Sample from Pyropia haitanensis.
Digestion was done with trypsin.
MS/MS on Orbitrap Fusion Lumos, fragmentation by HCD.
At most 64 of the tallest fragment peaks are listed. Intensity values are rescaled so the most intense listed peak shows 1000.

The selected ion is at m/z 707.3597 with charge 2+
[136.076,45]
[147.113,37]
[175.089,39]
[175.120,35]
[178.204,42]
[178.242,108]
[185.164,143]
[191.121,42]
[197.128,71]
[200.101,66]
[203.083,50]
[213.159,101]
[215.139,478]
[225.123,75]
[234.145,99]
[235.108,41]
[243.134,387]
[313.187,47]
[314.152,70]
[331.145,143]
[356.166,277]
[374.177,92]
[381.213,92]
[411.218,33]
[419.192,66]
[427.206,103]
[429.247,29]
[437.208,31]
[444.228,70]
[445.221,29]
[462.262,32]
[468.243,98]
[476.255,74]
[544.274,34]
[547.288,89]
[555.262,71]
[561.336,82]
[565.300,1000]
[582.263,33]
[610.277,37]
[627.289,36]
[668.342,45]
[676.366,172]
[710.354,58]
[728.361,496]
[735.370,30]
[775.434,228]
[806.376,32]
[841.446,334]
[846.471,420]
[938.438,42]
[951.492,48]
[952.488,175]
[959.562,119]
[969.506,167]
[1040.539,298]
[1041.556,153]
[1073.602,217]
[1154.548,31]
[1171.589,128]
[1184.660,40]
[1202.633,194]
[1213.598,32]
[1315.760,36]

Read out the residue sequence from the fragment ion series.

Given a precursor m/z of 707.3597 and a charge of 2+, the neutral mass equals 1412.705 Da.

Series: y; read from: C-terminus; start: water plus a proton (19.018):
y1 147.113: +128.095 = K
y2 234.145: +87.032 = S
y3 381.213: +147.068 = F
y4 468.243: +87.030 = S
y5 565.300: +97.057 = P
y6 728.361: +163.061 = Y
y7 841.446: +113.085 = L/I
y8 969.506: +128.060 = Q
y9 1040.539: +71.033 = A
y10 1171.589: +131.050 = M
Remaining mass between the last y ion and MH+: 242.12 = tentatively E + L/I, or K + N, order unknown

b series, reading in from the N-terminus, initial value a proton (1.007):
b2 243.134: +242.127 = tentatively E + L/I, or K + N, order unknown
b3 374.177: +131.043 = M

Partial sequence: [242.127]MAQLYPSFSK. Any L could be I.

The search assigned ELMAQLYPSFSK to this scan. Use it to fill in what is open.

EL accounts for the 242.127 gap (calc. 242.127).
Whole peptide: calculated 1412.701 Da, measured 1412.705.

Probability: 0.99
Identified fragments: 565.300 (y5), 728.361 (y6), 215.139 (a2), 243.134 (b2), 841.446 (y7), 1040.539 (y9), 356.166 (b3-H2O), 969.506 (y8), 331.145 (int MAQ), 1171.589 (y10), 234.145 (y2), 468.243 (y4), 374.177 (b3), 381.213 (y3), 547.288 (y5-H2O), 225.123 (b2-H2O), 476.255 (y8-H2O++), 555.262 (b5-H2O), 444.228 (int LMAQ), 200.101 (int AQ), 419.192 (int PSFS), 710.354 (y6-H2O), 203.083 (int MA), 951.492 (y8-H2O), 313.187 (int AQL), 136.076 (imm(Y)), 668.342 (b6-H2O), 235.108 (int SF), 175.089 (int MA-CO), 147.113 (y1), 1154.548 (y10-NH3)
Likely also present: VLENLAVDVSSIR (2+), giving 175.120 (y1), 213.159 (b2), 561.336 (y5), 676.366 (y6), 775.434 (y7), 846.471 (y8), 1073.602 (y10), 1202.633 (y11)